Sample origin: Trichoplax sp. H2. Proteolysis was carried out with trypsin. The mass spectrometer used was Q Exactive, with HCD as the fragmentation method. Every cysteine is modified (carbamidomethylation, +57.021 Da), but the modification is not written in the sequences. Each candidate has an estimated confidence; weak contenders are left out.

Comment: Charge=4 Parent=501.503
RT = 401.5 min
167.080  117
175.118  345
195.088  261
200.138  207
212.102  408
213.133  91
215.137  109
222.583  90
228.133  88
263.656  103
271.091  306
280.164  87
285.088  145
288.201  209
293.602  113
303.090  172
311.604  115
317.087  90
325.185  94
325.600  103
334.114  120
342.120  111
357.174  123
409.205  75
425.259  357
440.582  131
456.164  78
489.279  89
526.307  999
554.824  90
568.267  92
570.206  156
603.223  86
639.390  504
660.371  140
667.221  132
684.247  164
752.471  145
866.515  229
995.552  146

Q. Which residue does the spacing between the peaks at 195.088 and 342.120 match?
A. Spacing 147.032 -> methionine (M) with oxidation, residue mass 147.035.

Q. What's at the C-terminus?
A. R, that is, arginine.

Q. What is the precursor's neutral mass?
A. Computed: 2001.983 Da. Method: (m/z − 1.00728) × 4.

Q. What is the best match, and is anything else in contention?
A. GHM(ox)NNNPNLENLLTHIR
Confidence: firm, 99%
Runners-up: none in contention

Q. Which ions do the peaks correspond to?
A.
175.118 → y1 +R
288.201 → y2 +I
425.259 → y3 +H
213.133 → y3(2+)
526.307 → y4 +T
263.656 → y4(2+)
639.390 → y5 +L
752.471 → y6 +L
866.515 → y7 +N
995.552 → y8 +E
554.824 → y9(2+) +L
660.371 → y11(2+) +PN
440.582 → y11(3+)
195.088 → b2 +GH
342.120 → b3 +M(ox)
456.164 → b4 +N
570.206 → b5 +N
684.247 → b6 +N
489.279 → y8-18(2+)
667.221 → b6-17
334.114 → b6-17(2+)
200.138 → internal-NL-28
212.102 → internal-NP
215.137 → internal-LT
228.133 → internal-NL
325.185 → internal-PNL
357.174 → internal-NLE
568.267 → internal-PNLEN

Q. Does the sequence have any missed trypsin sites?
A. No missed sites.

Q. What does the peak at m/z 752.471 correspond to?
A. m/z 752.471 corresponds to y6, i.e. the last 6 residues (LLTHIR), charge 1+.